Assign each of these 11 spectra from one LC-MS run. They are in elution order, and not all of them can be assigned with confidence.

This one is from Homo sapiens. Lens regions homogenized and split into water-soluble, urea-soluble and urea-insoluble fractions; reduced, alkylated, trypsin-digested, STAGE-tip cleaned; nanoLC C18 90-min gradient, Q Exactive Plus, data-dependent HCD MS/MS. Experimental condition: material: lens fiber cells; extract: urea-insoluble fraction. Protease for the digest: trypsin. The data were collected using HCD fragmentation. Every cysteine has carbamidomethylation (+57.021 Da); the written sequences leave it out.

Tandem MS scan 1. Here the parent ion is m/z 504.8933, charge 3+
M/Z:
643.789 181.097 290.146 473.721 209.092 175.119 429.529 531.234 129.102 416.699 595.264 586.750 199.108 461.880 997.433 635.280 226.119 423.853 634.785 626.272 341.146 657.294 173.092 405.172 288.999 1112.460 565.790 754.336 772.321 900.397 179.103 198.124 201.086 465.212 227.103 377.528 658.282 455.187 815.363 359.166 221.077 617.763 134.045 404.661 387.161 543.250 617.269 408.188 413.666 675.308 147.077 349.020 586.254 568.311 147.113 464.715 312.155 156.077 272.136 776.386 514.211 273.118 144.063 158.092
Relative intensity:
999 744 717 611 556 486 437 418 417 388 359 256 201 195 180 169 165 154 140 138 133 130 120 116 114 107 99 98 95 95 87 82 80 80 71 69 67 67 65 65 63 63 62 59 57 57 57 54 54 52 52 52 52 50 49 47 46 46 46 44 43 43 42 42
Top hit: EPPQDNPSSRDDR
Conf.: 99%
Fragment annotation: y11++ = 643.789, y2 = 290.146, y8++ = 473.721, b2-H2O = 209.092, y1 = 175.119, y11+++ = 429.529, y9++ = 531.234, y7++ = 416.699, y10++ = 595.264, y10-NH3++ = 586.750, a2 = 199.108, y12+++ = 461.880, y11-NH3++ = 635.280, PQ internal = 226.119, y11-H2O++ = 634.785, PQD internal = 341.146, y3 = 405.172, PQ-CO internal = 198.124, y8-NH3++ = 465.212, b2 = 227.103, PSSRDD internal = 658.282, PQDN internal = 455.187, y7-NH3 = 815.363, y6-H2O++ = 359.166, y3-H2O = 387.161, PSSRD internal = 543.250, y7-NH3++ = 408.188, y10-H2O++ = 586.254, y8-H2O++ = 464.715, y2-H2O = 272.136, y2-NH3 = 273.118, y1-NH3 = 158.092

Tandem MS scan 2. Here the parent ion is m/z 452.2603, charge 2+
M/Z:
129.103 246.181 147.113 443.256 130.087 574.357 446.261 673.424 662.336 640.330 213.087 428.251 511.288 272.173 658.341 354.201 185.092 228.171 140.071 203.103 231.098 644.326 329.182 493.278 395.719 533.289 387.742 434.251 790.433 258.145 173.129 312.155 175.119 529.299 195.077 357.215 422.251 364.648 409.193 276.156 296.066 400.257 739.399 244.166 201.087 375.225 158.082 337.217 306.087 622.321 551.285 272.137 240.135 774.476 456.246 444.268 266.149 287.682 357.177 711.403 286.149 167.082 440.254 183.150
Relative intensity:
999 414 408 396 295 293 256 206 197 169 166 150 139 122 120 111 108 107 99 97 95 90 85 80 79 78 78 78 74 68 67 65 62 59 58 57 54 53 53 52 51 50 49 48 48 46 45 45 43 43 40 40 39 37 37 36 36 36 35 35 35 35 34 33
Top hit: ETVKAEVK
Conf.: 99%
Fragment annotation: y1-H2O = 129.103, y2 = 246.181, y1 = 147.113, parent-H2O++ = 443.256, y1-NH3 = 130.087, y5 = 574.357, y4 = 446.261, y6 = 673.424, b6-H2O = 640.330, b2-H2O = 213.087, y4-H2O = 428.251, b5-H2O = 511.288, b6 = 658.341, y2-H2O = 228.171, a2 = 203.103, b2 = 231.098, KAE internal = 329.182, y7++ = 387.742, b3-H2O = 312.155, b5 = 529.299, y3-H2O = 357.215, TVKA internal = 400.257, b7-H2O = 739.399, AE internal = 201.087, y3 = 375.225, y6++ = 337.217, y7 = 774.476, y5++ = 287.682, b4-H2O = 440.254

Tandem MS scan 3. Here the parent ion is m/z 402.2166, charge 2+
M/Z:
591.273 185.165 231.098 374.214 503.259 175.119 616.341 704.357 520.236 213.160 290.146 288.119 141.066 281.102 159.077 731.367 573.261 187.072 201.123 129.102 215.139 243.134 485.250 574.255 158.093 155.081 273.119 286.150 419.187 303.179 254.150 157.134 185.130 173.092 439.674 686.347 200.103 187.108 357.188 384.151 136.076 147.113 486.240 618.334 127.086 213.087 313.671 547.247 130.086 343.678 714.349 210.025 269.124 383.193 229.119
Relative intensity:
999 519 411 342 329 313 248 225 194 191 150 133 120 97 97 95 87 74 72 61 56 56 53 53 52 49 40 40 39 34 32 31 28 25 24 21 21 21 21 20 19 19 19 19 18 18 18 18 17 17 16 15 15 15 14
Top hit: VLATEDR
Conf.: 99%
Fragment annotation: y5 = 591.273, a2 = 185.165, TE internal = 231.098, y1 = 175.119, y6 = 704.357, y4 = 520.236, b2 = 213.160, y2 = 290.146, y5-H2O = 573.261, y1-NH3 = 158.093, AT-H2O internal = 155.081, y2-NH3 = 273.119, y3 = 419.187, LA-CO internal = 157.134, LA internal = 185.130, AT internal = 173.092, y6-H2O = 686.347, TE-H2O internal = 213.087, y6-H2O++ = 343.678

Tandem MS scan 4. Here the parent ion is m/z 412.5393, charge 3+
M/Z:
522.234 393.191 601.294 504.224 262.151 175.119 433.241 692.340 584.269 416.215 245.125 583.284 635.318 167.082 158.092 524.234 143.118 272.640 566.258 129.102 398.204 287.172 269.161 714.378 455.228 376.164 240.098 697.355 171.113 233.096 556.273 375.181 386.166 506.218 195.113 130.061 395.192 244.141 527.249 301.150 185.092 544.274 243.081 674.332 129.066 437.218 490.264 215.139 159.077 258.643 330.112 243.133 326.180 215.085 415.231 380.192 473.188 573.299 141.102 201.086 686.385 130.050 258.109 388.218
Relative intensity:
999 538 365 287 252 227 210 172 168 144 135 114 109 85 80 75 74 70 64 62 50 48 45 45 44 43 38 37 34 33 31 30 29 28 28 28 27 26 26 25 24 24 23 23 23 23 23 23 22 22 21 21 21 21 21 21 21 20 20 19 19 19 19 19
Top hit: KSAEQGLEMSR
Conf.: 99%
Fragment annotation: y4 = 522.234, y3 = 393.191, b6 = 601.294, y4-H2O = 504.224, y2 = 262.151, y1 = 175.119, y6 = 692.340, b6-NH3 = 584.269, b4 = 416.215, y2-NH3 = 245.125, b6-H2O = 583.284, y5 = 635.318, y1-NH3 = 158.092, GL-CO internal = 143.118, b5++ = 272.640, b4-H2O = 398.204, b3 = 287.172, b3-H2O = 269.161, b7 = 714.378, y3-NH3 = 376.164, EQ-H2O internal = 240.098, b7-NH3 = 697.355, GL internal = 171.113, y3-H2O = 375.181, AEQG internal = 386.166, y2-H2O = 244.141, b5-NH3 = 527.249, b6++ = 301.150, b5 = 544.274, y6-H2O = 674.332, LE-CO internal = 215.139, SA internal = 159.077, LE internal = 243.133, a6 = 573.299, AE internal = 201.086, a7 = 686.385, EQ internal = 258.109, a4 = 388.218

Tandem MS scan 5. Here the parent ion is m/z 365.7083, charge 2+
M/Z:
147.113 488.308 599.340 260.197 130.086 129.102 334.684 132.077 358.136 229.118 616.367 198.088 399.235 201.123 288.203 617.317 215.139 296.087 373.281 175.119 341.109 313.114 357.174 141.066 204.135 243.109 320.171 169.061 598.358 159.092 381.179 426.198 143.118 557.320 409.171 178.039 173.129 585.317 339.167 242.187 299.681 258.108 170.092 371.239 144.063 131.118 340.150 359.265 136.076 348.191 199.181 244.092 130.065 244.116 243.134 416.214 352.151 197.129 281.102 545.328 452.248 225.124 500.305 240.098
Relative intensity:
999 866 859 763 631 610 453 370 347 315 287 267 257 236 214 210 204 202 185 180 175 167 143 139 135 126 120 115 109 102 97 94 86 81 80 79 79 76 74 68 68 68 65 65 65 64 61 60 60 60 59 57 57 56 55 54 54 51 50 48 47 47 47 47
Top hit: NDGALLK
Conf.: 35%
Alternative assignments: GQGDLLK, 25%
Fragment annotation for the leading candidate: y1 = 147.113, y6-NH3 = 599.340, y2 = 260.197, y1-NH3 = 130.086, y1-H2O = 129.102, b4 = 358.136, y6 = 616.367, y3 = 373.281, b4-NH3 = 341.109, y6-H2O = 598.358, y2-H2O = 242.187, y6-H2O++ = 299.681, DGA internal = 244.092

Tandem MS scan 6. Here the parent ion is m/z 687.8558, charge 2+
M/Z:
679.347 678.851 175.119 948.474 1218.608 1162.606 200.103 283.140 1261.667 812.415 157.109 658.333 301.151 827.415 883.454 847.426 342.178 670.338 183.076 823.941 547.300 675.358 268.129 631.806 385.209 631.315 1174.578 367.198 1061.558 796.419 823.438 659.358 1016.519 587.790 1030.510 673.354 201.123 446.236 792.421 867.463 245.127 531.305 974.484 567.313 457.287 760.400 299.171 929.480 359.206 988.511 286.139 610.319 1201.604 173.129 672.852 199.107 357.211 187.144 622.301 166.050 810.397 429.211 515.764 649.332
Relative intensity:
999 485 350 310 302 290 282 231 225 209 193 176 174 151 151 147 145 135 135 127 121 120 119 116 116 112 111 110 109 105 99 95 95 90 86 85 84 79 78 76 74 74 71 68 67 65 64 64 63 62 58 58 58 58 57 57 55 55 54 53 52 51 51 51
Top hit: RPFFPFHSPSR
Conf.: 99%
Fragment annotation: parent-NH3++ = 679.347, parent-H2O++ = 678.851, y1 = 175.119, y10 = 1218.608, y1-H2O = 157.109, y7 = 827.415, y3-NH3 = 342.178, b8 = 1016.519, y4 = 446.236, b6 = 792.421, y2-NH3 = 245.127, y8 = 974.484, b7 = 929.480, y3 = 359.206, a8 = 988.511, y7-NH3 = 810.397, y4-NH3 = 429.211

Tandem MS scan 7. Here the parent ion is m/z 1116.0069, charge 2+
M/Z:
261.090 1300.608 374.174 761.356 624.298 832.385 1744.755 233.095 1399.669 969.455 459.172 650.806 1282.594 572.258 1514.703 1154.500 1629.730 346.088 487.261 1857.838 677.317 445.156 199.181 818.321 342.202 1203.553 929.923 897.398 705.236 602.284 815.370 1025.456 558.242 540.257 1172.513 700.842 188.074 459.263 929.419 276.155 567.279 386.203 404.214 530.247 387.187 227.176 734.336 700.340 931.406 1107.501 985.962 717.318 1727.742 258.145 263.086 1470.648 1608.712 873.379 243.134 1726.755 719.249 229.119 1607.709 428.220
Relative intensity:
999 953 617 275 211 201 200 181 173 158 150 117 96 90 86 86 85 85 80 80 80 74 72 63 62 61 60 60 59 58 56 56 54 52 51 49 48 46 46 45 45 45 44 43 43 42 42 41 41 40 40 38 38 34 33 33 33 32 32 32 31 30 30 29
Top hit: MEIIDDDVPSFHAHGYQEK
Conf.: 99%
Fragment annotation: b2 = 261.090, y11 = 1300.608, b3 = 374.174, y6 = 761.356, y5 = 624.298, y7 = 832.385, y15 = 1744.755, a2 = 233.095, y12 = 1399.669, y8 = 969.455, IDDD internal = 459.172, y11++ = 650.806, y11-H2O = 1282.594, y13 = 1514.703, y14 = 1629.730, DDD internal = 346.088, b4 = 487.261, y16 = 1857.838, PSFHAH internal = 677.317, DDDV internal = 445.156, II-CO internal = 199.181, IID internal = 342.202, y10 = 1203.553, y16++ iso1 = 929.923, b5 = 602.284, y14++ = 815.370, PSFHA internal = 540.257, y12++ iso1 = 700.842, a4 = 459.263, y16++ = 929.419, y2 = 276.155, y4 = 567.279, y3-H2O = 386.203, y3 = 404.214, y3-NH3 = 387.187, II internal = 227.176, y12++ = 700.340, b8 = 931.406, parent-NH3++ = 1107.501, y17++ = 985.962, b6 = 717.318, y15-NH3 = 1727.742, y2-H2O = 258.145, b13 = 1470.648, b14 iso1 = 1608.712, EI internal = 243.134, y15-H2O = 1726.755, ID internal = 229.119, b14 = 1607.709

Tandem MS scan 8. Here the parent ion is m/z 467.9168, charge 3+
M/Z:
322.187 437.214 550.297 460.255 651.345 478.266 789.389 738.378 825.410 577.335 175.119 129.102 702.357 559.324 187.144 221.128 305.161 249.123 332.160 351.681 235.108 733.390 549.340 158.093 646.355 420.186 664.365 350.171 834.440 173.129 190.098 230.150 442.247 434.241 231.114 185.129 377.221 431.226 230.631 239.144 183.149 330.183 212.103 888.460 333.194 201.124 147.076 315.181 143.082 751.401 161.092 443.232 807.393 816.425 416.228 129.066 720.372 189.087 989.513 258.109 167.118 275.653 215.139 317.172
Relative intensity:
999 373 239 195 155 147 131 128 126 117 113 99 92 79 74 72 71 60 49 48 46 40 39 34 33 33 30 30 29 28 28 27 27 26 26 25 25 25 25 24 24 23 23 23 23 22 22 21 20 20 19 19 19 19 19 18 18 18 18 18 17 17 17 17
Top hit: KTFTVSSTLDFR
Conf.: 99%
Fragment annotation: y2 = 322.187, y3 = 437.214, y4 = 550.297, b4-H2O = 460.255, y5 = 651.345, b4 = 478.266, y6 = 738.378, y7 = 825.410, b5 = 577.335, y1 = 175.119, b5-H2O = 559.324, TL-CO internal = 187.144, TF-CO internal = 221.128, y2-NH3 = 305.161, TF internal = 249.123, TFT-H2O internal = 332.160, b7-H2O = 733.390, a5 = 549.340, y1-NH3 = 158.093, b6-H2O = 646.355, y3-NH3 = 420.186, b6 = 664.365, TFT internal = 350.171, b8-H2O = 834.440, TV-CO internal = 173.129, b2 = 230.150, TF-H2O internal = 231.114, b3 = 377.221, b4-H2O++ = 230.631, TV internal = 201.124, b7 = 751.401, ST-CO internal = 161.092, y7-H2O = 807.393, y6-H2O = 720.372, ST internal = 189.087, y4++ = 275.653, TL internal = 215.139, y5-H2O++ = 317.172

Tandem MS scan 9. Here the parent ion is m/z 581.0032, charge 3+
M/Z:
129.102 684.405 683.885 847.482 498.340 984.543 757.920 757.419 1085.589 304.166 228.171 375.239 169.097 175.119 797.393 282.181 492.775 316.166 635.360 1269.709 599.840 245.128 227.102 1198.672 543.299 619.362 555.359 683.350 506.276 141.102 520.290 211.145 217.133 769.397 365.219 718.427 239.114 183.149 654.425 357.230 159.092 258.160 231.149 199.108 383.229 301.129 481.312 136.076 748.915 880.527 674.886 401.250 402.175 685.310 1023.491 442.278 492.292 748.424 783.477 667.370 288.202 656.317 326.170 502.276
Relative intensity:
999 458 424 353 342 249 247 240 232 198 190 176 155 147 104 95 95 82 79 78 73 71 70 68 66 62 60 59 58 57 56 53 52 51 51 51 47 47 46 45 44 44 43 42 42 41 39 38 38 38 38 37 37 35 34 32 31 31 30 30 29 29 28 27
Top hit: VKFPALTHYWPLIR
Conf.: 99%
Fragment annotation: y11++ = 683.885, y6 = 847.482, y4 = 498.340, y7 = 984.543, y12++ iso1 = 757.920, y12++ = 757.419, y8 = 1085.589, b2 = 228.171, b3 = 375.239, PA internal = 169.097, y1 = 175.119, PAL internal = 282.181, y7++ = 492.775, FPA internal = 316.166, y10++ = 635.360, y10 = 1269.709, y9++ = 599.840, FP internal = 245.128, y9 = 1198.672, y8++ = 543.299, PALTHY internal = 683.350, PA-CO internal = 141.102, b9-H2O++ = 520.290, b2-NH3 = 211.145, FP-CO internal = 217.133, TH internal = 239.114, b3-H2O = 357.230, imm. W = 159.092, PALT internal = 383.229, HY internal = 301.129, y4-NH3 = 481.312, imm. Y = 136.076, y11-H2O++ = 674.886, THY internal = 402.175, y2 = 288.202

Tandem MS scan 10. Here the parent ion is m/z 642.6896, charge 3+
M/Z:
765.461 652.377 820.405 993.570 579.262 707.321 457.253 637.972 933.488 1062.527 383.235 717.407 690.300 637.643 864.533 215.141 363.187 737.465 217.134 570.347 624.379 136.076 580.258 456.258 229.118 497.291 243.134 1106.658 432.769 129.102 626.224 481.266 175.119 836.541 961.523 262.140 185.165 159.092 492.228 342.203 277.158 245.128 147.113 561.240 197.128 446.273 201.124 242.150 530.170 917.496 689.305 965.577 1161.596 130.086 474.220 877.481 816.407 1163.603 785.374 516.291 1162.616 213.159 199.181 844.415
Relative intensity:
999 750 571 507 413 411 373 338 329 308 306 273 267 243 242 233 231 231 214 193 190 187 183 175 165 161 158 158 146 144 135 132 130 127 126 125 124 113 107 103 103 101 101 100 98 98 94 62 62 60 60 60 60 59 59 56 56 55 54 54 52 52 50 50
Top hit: ERGLPVLVELLQSETDK
Conf.: 99%
Fragment annotation: b7 = 765.461, b6 = 652.377, y7 = 820.405, b9 = 993.570, y5 = 579.262, y6 = 707.321, y8 = 933.488, y9 = 1062.527, b7++ = 383.235, y6-NH3 = 690.300, b8 = 864.533, EL-CO internal = 215.141, y3 = 363.187, a7 = 737.465, a6 = 624.379, b4 = 456.258, VE internal = 229.118, b9++ = 497.291, EL internal = 243.134, b10 = 1106.658, b8++ = 432.769, y1-H2O = 129.102, a8 = 836.541, y2 = 262.140, VL-CO internal = 185.165, y4 = 492.228, LVE internal = 342.203, b5++ = 277.158, y1 = 147.113, PV internal = 197.128, VE-CO internal = 201.124, LQ internal = 242.150, y6-H2O = 689.305, a9 = 965.577, y10 = 1161.596, y1-NH3 = 130.086, y4-H2O = 474.220, VL internal = 213.159

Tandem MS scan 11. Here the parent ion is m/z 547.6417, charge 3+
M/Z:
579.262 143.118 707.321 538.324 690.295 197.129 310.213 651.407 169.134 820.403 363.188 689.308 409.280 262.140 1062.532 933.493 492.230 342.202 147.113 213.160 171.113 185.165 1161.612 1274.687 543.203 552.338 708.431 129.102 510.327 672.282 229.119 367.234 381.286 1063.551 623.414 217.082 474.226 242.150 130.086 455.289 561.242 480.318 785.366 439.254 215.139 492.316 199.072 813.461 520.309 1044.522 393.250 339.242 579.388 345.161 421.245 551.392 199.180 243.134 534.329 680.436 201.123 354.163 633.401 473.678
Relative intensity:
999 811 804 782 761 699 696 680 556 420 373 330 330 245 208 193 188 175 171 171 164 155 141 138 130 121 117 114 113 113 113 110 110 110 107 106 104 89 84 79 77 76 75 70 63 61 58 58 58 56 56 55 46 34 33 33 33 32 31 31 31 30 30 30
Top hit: GLPVLVELLQSETDK
Conf.: 99%
Fragment annotation: y5 = 579.262, a2 = 143.118, y6 = 707.321, PVLVE internal = 538.324, y6-NH3 = 690.295, PV internal = 197.129, LPV internal = 310.213, PVLVEL internal = 651.407, PV-CO internal = 169.134, y7 = 820.403, y3 = 363.188, y6-H2O = 689.308, PVLV internal = 409.280, y2 = 262.140, y9 = 1062.532, y8 = 933.493, y4 = 492.230, LVE internal = 342.202, y1 = 147.113, VL internal = 213.160, b2 = 171.113, VL-CO internal = 185.165, y11 = 1274.687, b7 = 708.431, y1-H2O = 129.102, VE internal = 229.119, b4 = 367.234, SE internal = 217.082, LQ internal = 242.150, y1-NH3 = 130.086, LVEL internal = 455.289, b5 = 480.318, EL-CO internal = 215.139, SE-H2O internal = 199.072, y9-H2O = 1044.522, a4 = 339.242, b6 = 579.388, y6-H2O++ = 345.161, a6 = 551.392, EL internal = 243.134, a7 = 680.436, VE-CO internal = 201.123, y6++ = 354.163